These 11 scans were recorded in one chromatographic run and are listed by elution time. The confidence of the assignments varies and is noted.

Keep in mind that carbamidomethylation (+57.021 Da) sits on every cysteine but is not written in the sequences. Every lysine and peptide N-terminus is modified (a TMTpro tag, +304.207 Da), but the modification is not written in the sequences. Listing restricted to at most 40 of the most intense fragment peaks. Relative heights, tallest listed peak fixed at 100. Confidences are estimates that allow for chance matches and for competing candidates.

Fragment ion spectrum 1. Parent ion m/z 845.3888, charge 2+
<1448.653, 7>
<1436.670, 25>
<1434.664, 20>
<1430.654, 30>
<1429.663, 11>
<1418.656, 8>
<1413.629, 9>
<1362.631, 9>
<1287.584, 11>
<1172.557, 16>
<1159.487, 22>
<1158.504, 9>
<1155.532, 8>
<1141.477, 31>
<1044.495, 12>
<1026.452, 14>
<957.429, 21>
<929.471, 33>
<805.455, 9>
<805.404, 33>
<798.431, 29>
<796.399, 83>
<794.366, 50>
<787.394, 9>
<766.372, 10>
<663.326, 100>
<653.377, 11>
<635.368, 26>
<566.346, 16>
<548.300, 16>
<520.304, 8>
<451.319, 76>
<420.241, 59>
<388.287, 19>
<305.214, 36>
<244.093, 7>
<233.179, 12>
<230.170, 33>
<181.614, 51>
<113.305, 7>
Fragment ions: QD internal 244.09, intact tag 305.21, b1 420.24, y1 451.32, a2 520.30, b2 548.30, y2 566.35, y3-H3PO4 635.37, b3 663.33, a4 766.37, b4 794.37, precursor-H3PO4 2+ 796.40, y4-H3PO4 798.43, y5-H3PO4 929.47, b5 957.43, b6-H3PO4 1026.45, y6-H3PO4 1044.50, b7-H3PO4 1141.48, y7-H3PO4 1172.56
Rank 1: DQDMYS(ph)DK - 99%
Theoretical neutral mass: 1688.7614 Da
Bonds covered: 7 of 7
Protein's organism: Homo sapiens

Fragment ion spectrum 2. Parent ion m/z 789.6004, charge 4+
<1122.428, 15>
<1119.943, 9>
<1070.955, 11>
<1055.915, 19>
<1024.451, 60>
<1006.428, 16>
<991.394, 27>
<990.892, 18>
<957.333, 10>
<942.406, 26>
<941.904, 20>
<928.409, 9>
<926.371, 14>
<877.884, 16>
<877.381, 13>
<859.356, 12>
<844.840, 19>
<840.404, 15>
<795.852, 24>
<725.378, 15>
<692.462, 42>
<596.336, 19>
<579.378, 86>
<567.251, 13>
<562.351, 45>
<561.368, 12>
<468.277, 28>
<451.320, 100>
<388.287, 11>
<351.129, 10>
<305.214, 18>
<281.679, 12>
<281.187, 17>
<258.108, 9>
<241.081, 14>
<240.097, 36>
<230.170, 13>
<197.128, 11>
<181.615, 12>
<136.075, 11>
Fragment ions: imm. Y 136.08, QE-H2O internal 240.10, QE internal 258.11, y2-NH3 2+ 281.68, intact tag 305.21, y1 451.32, b1 468.28, y2-H2O 561.37, y2-NH3 562.35, y2 579.38, b2 596.34, y3 692.46, b3 725.38, b4 840.40, b11-H3PO4 2+ 844.84, b12-H3PO4 2+ 926.37, b13-H3PO4 2+ 990.89, b13-H3PO4 2+ 13C 991.39, b6-H3PO4 1024.45, b6 1122.43
Rank 1: YQEDS(ph)DPERS(ph)DYEEQQLQK - 98%
Theoretical neutral mass: 3154.3666 Da
Bonds covered: 8 of 18
Protein's organism: Homo sapiens

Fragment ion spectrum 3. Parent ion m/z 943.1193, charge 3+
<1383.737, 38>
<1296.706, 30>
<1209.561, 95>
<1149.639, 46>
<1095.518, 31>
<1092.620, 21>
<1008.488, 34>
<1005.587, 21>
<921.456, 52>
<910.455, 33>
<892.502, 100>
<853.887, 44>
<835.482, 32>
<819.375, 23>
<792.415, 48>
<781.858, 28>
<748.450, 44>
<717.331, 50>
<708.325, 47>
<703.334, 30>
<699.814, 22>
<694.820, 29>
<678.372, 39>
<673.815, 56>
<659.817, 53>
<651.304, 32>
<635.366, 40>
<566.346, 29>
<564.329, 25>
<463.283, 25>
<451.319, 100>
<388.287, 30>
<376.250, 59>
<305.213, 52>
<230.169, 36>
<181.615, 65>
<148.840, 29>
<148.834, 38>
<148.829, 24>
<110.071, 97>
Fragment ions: imm. H 110.07, intact tag 305.21, b1 376.25, y1 451.32, b2 463.28, b3 564.33, y2 566.35, y3-H3PO4 635.37, b10 2+ 673.82, b4 678.37, b11-H2O 2+ 708.33, b11 2+ 717.33, y4-H3PO4 748.45, b12-H2O 2+ 781.86, b5 792.42, b13 2+ 819.38, y5-H3PO4 835.48, b14-H2O 2+ 853.89, y6-H3PO4 892.50, precursor-H3PO4 3+ 910.46, b6 921.46, y7-H3PO4 1005.59, b7 1008.49, y8-H3PO4 1092.62, b8 1095.52, y9-H3PO4 1149.64, b9 1209.56, y10-H3PO4 1296.71, y11-H3PO4 1383.74
Rank 1: ASTNNESSNHSFGSLGSLS(ph)DK - 99%
Theoretical neutral mass: 2826.3318 Da
Bonds covered: 14 of 20
Protein's organism: Homo sapiens

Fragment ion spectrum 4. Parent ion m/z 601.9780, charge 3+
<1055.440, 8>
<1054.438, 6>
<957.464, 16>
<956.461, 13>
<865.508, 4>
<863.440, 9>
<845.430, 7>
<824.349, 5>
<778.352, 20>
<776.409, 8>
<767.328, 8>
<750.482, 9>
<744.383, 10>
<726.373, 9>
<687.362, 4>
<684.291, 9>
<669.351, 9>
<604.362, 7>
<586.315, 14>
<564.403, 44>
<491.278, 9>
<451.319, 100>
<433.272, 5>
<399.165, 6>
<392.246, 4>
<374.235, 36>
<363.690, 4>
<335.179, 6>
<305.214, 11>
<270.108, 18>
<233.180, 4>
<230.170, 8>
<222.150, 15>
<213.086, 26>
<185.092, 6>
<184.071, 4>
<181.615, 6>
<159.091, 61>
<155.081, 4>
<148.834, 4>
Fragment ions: GP internal 155.08, imm. W 159.09, PD-CO internal 185.09, PD internal 213.09, GPD internal 270.11, intact tag 305.21, PDW internal 399.17, y1 451.32, y2 564.40, b3-H3PO4 586.32, b3 684.29, b4-H3PO4 687.36, b5-H3PO4 744.38, y3 750.48, b4-H2O 767.33, b5-H2O 824.35, y4 865.51, b7-H3PO4 956.46, b7-H3PO4 13C 957.46, b7 1054.44, b7 13C 1055.44
Rank 1: S(ph)PDTGPDWLK - 99%
Theoretical neutral mass: 1802.9101 Da
Bonds covered: 5 of 9
Protein's organism: Homo sapiens

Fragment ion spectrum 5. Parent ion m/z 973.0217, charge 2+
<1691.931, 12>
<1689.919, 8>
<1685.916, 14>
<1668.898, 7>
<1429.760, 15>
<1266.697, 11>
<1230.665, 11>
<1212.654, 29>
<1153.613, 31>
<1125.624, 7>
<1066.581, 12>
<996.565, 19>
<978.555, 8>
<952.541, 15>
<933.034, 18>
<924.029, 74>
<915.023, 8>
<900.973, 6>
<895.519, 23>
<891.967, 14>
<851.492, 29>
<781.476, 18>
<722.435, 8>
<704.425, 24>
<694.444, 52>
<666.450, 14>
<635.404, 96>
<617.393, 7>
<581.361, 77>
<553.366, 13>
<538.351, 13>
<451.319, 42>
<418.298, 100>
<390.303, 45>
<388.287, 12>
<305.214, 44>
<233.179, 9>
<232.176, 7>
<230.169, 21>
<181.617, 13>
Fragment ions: intact tag 305.21, a1 390.30, b1 418.30, y1 451.32, y2 538.35, a2 553.37, b2 581.36, y3-H2O 617.39, y3 635.40, a3 666.45, b3 694.44, y4-H3PO4 704.43, b4 781.48, y5-H3PO4 851.49, b5 895.52, precursor-H3PO4 2+ 924.03, y6-H3PO4 952.54, b6-H2O 978.56, b6 996.57, y7-H3PO4 1066.58, b7-H2O 1125.62, y8-H3PO4 1153.61, b8-H3PO4 1212.65, y9-H3PO4 1266.70, y10-H3PO4 1429.76
Rank 1: IYISNTFS(ph)PSK - 99%
Theoretical neutral mass: 1944.0255 Da
Bonds covered: 9 of 10
Protein's organism: Homo sapiens

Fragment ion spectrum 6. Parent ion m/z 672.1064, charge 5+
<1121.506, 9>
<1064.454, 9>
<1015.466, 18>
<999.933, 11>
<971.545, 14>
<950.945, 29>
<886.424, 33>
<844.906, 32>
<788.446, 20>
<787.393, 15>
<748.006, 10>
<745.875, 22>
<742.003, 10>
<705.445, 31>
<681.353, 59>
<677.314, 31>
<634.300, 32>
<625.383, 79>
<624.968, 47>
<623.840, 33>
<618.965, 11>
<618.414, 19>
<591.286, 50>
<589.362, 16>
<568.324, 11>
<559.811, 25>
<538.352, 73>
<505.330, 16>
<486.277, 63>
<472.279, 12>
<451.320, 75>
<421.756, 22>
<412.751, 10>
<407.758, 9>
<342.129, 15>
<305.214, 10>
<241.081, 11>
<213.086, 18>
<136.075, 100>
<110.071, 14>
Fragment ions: imm. H 110.07, imm. Y 136.08, intact tag 305.21, b5-H2O 2+ 412.75, b5 2+ 421.76, y1 451.32, b6 2+ 486.28, b2 505.33, y2 538.35, b7 2+ 559.81, b3 618.41, b8 2+ 623.84, y3 625.38, b9 2+ 681.35, b4 705.45, b10 2+ 745.88, b11-H3PO4 2+ 787.39, y4 788.45, b12-H3PO4 2+ 844.91, b6 971.55, b14-H3PO4 2+ 999.93, b15-H3PO4 2+ 1064.45
Rank 1: SLLSHEFQDET(ph)DT(ph)EEETLYSSK - 90%; alternatively SLLSHEFQDET(ph)DTEEET(ph)LYSSK - 10%
The fragments leave the site open.
Theoretical neutral mass: 3355.4919 Da
Bonds covered: 13 of 21
Protein's organism: Homo sapiens

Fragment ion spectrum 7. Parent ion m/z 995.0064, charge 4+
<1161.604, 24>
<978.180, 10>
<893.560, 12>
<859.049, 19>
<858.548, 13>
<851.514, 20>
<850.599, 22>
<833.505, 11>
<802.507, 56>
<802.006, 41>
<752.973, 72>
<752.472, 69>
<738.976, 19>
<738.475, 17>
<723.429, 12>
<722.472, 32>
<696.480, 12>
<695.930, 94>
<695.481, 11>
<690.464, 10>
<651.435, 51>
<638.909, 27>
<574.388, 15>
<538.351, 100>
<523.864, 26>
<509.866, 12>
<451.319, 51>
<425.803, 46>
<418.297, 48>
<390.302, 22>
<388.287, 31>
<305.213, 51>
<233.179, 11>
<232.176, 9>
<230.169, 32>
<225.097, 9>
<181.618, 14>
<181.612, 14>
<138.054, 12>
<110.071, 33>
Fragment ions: imm. H 110.07, SH internal 225.10, intact tag 305.21, a1 390.30, b1 418.30, b2 2+ 425.80, y1 451.32, b4 2+ 523.86, y2 538.35, b5 2+ 574.39, b6 2+ 638.91, y3 651.44, b7 2+ 695.93, y4 722.47, b8 2+ 752.47, b8 2+ 13C 752.97, b9 2+ 802.01, b9 2+ 13C 802.51, y5-H2O 833.51, b2 850.60, y5 851.51, b10 2+ 858.55, b10 2+ 13C 859.05
Rank 1: IKPVTENLVLSSHTGFCQS(ph)S(ph)GDEALSK - 20%; alternatively IKPVTENLVLSS(ph)HTGFCQSS(ph)GDEALSK - 15%; alternatively IKPVTENLVLSS(ph)HTGFCQS(ph)SGDEALSK - 15%; alternatively IKPVTENLVLSSHT(ph)GFCQSS(ph)GDEALSK - 10%
The fragments leave the site open.

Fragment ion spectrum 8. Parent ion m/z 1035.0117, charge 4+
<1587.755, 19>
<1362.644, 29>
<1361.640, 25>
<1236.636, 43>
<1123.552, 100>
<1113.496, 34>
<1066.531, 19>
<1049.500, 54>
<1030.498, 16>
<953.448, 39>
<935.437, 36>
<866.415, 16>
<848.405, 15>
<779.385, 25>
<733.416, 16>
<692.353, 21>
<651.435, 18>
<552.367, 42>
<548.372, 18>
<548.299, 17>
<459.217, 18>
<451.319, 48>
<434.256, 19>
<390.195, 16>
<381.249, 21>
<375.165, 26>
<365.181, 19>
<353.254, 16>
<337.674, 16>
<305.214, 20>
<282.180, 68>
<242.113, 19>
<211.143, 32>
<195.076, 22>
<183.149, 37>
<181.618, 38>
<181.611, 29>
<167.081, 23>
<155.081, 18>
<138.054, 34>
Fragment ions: PGS internal 242.11, PIA internal 282.18, intact tag 305.21, IGIP internal 381.25, b1 434.26, b2 548.30, b4 692.35, b5 779.39, b6-H2O 848.41, b6 866.42, b7-H2O 935.44, b7 953.45, precursor-H2O 4+ 1030.50, b8-NH3 1049.50, b8 1066.53, y10 1113.50, b9 1123.55, b10 1236.64, y14-CH4SO 1361.64, y14-CH4SO 13C 1362.64
Rank 1: ENSGSSSIGIPIAVPTPS(ph)PPTIGPAPGSAPGSQYGTM(ox)TR - 35%; alternatively ENSGSSSIGIPIAVPT(ph)PSPPTIGPAPGSAPGSQYGTM(ox)TR - 20%; alternatively ENSGSSSIGIPIAVPTPSPPTIGPAPGS(ph)APGSQYGTM(ox)TR - 20%; alternatively ENSGSSSIGIPIAVPTPSPPT(ph)IGPAPGSAPGSQYGTM(ox)TR - 5%
The fragments leave the site open.

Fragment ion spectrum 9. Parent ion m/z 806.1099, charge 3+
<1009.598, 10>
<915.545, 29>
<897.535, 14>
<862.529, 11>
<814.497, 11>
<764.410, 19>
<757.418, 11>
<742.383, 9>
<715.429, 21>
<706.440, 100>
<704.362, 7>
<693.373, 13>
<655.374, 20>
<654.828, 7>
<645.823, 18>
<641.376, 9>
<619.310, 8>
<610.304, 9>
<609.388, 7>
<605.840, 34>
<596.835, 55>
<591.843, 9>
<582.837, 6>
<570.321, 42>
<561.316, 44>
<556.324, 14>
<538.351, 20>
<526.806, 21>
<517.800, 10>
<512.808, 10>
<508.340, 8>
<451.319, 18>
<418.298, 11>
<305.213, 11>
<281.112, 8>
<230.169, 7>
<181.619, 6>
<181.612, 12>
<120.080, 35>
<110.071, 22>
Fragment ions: imm. H 110.07, imm. F 120.08, intact tag 305.21, b1 418.30, y1 451.32, b7-H3PO4 2+ 526.81, y2 538.35, b8-H3PO4 2+ 570.32, b9-H3PO4 2+ 605.84, y3 609.39, b8-H2O 2+ 610.30, b8 2+ 619.31, b9-H2O 2+ 645.82, b9 2+ 654.83, b10-H3PO4 2+ 655.37, b10 2+ 704.36, y4 706.44, b4-H3PO4 715.43, b12-H3PO4 2+ 757.42, b5-H3PO4 814.50, y6 862.53, b6-H3PO4 915.55, y7 1009.60
Rank 1: ILS(ph)DVTHSAVFGVPASK - 98%
Theoretical neutral mass: 2415.3060 Da
Bonds covered: 9 of 16
Protein's organism: Homo sapiens

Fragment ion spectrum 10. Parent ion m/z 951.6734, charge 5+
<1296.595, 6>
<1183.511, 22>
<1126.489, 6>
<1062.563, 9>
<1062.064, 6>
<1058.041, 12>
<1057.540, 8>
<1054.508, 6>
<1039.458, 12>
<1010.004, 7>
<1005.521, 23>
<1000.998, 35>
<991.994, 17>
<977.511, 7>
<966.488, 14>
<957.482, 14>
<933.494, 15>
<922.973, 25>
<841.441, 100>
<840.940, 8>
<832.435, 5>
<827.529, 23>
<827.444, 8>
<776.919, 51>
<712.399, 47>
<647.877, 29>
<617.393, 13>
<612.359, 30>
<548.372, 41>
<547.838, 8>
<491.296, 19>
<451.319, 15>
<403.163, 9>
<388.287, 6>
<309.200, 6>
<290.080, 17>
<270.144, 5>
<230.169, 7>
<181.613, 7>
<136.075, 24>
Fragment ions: imm. Y 136.08, CE internal 290.08, y3-H3PO4 2+ 309.20, LCE internal 403.16, y1 451.32, b3 2+ 491.30, b4 2+ 547.84, y2 548.37, b5 2+ 612.36, y3-H3PO4 617.39, b6 2+ 647.88, b7 2+ 712.40, b8 2+ 776.92, y5-H3PO4 827.53, b9-H2O 2+ 832.44, b9 2+ 841.44, b10 2+ 922.97, y14-H3PO4 2+ 933.49, b11-H2O 2+ 957.48, b11 2+ 966.49, b12-H2O 2+ 1001.00, y16-H3PO4 2+ 1005.52, b12 2+ 1010.00, y16 2+ 1054.51, b13-H2O 2+ 1057.54, b13-NH3 2+ 1058.04, y17-H3PO4 2+ 1062.06, y17-H3PO4 2+ 13C 1062.56
Rank 1: KEDLEAEEEYSSLCELLGSPEQRPGMQDPLS(ph)PK - 99%
Theoretical neutral mass: 4753.3326 Da
Bonds covered: 13 of 32
Protein's organism: Homo sapiens

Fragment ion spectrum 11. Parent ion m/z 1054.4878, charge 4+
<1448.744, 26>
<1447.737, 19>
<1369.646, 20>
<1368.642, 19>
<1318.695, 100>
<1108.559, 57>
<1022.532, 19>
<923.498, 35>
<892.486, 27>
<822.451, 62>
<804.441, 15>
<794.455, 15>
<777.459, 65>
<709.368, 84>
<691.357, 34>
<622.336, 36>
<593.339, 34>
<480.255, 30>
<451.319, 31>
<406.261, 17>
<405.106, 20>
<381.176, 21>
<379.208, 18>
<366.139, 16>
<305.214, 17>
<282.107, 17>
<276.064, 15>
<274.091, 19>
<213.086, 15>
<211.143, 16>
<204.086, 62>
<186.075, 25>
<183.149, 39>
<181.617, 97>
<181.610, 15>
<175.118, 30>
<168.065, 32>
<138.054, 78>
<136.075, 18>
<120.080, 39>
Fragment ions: imm. F 120.08, y1 175.12, PL-CO internal 183.15, PL internal 211.14, PD internal 213.09, CD internal 276.06, intact tag 305.21, y3 379.21, CDE internal 405.11, b1 406.26, y4 480.26, y5 593.34, b3 622.34, b4-H2O 691.36, b4 709.37, y7 777.46, a5 794.46, b5-H2O 804.44, b5 822.45, y8 892.49, b6 923.50, y10 1108.56, y12 1318.70, b10 1368.64, b10 13C 1369.65, y13 1447.74, y13 13C 1448.74
Rank 1: TSESITSNEDVS(ph)PDVCDEFTGIEPLSEDAIITGFR - 80%; alternatively TSESITSNEDVSPDVCDEFT(ph)GIEPLSEDAIITGFR - 5%
The fragments leave the site open.
Protein's organism: Homo sapiens

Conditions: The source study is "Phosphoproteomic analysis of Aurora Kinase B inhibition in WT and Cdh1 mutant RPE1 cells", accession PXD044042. The biological material was derived from Homo sapiens. Digestion protease: trypsin. The fragmentation method was HCD, and the measurements were made on Orbitrap Eclipse.